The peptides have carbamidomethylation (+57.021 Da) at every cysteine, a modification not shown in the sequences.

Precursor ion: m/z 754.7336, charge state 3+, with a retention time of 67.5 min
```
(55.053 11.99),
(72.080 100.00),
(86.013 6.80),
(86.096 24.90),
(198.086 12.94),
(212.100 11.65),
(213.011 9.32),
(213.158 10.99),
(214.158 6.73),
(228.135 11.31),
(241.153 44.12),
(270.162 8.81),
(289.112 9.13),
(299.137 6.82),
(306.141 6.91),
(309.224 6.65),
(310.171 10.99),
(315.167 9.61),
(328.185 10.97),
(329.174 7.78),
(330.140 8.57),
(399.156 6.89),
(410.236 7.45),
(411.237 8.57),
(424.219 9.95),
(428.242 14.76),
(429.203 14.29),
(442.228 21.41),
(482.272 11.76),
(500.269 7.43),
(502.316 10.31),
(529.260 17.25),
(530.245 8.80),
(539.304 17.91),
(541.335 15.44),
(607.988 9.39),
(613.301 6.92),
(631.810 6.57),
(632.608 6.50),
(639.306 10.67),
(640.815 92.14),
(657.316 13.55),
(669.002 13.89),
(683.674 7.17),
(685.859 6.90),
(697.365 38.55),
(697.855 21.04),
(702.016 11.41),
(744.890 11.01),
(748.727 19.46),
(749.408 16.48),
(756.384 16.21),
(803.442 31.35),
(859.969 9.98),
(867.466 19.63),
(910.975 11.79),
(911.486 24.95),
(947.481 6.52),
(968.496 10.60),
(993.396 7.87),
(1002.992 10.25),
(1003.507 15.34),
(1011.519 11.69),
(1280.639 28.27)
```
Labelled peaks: {"539.304": "y5", "1280.639": "y12", "640.815": "y12++", "697.365": "y13++", "803.442": "y15++", "867.466": "y16++", "910.975": "y17++", "1011.519": "y19++", "241.153": "b2", "328.185": "b3", "442.228": "b4", "529.260": "b5", "657.316": "b6", "756.384": "b7", "631.810": "y12-H2O++", "744.890": "y14-H2O++", "1002.992": "y19-NH3++", "310.171": "b3-H2O", "424.219": "b4-H2O", "639.306": "b6-H2O", "213.158": "a2", "748.727": "parent-H2O+++", "228.135": "QV internal", "289.112": "SNS internal", "315.167": "SQV internal", "330.140": "NSQ internal", "72.080": "imm V", "86.096": "imm L/I"}
Proposed peptide: [Formyl]-LVSNSQVILPNSENTVGGHLR [0.40]
Measured neutral mass: 2261.179 Da

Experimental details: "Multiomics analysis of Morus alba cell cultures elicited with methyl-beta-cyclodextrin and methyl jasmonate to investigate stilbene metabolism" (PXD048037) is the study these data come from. The sample material stems from Morus alba. Experimental condition: material: suspension culture cells; extract: total protein, phenol extraction, tryptic digest; time: 72 h. Proteins were cut into peptides with trypsin. Setup: 6550 iFunnel Q-TOF LC/MS, CID.